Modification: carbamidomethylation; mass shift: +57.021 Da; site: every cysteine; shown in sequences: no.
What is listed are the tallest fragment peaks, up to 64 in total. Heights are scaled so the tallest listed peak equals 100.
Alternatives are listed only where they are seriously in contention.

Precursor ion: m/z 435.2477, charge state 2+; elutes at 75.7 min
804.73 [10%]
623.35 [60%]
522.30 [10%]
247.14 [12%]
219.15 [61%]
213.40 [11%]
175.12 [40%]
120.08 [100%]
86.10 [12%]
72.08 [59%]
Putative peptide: VFTFLSR
Match confidence: almost certain, 98%
Formula: C42H64N10O10
Precursor error: +0.2 ppm
Cleavages seen: 3 of 6
From protein: Tyrosine--tRNA ligase (tyrS, A0AAD3ZYT3)
Ion assignments: 120.08 [imm. F], 219.15 [a2], 623.35 [y5], 72.08 [imm. V], 175.12 [y1], 86.10 [imm. L/I], 247.14 [b2], 522.30 [y4]

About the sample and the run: The sample was obtained from Microbacterium sp. enzyme=trypsin. Tandem mass spectra were obtained on Q Exactive HF.